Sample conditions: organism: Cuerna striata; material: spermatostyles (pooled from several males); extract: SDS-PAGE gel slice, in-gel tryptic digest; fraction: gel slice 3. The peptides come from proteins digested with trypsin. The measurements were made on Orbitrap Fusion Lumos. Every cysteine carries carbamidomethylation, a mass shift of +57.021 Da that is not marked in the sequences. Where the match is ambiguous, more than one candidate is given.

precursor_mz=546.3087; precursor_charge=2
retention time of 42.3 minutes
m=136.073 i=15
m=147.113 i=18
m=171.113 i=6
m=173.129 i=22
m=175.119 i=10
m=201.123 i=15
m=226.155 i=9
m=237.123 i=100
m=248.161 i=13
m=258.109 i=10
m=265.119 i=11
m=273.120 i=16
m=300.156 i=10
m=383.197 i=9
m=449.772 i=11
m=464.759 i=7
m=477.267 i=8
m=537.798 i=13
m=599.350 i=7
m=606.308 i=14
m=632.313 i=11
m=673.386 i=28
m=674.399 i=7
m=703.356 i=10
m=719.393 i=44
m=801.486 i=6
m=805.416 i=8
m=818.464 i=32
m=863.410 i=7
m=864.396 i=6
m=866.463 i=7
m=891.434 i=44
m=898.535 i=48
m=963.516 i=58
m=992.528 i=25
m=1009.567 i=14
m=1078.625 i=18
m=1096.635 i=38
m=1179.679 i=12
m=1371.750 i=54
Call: KPLQFETTK (confidence 90%)
Modifications: none
Elemental formula: C50H82N12O15
Precursor error: +0.5 ppm
Matched intensity: 15%
Bonds covered: 4 of 8
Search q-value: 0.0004
From protein: Tetratricopeptide repeat protein 29 (g.19467, A0A1B6EWT9)
Position in protein: 34-42
Observed mass: 1090.603 Da
Order not shown by the fragments: L3-T7
Peak assignments:
- 963.516: y8
- 147.113: y1
- 248.161: y2
- 537.798: p-NH3^2
- 226.155: b2
- 866.463: y7
Probable second peptide in the scan: TYSSTPTPKPNTLTK (3+, m/z 545.96): b2 265.119, y6 673.386, y7 801.486, y8 898.535, y10 1096.635, y13 1371.750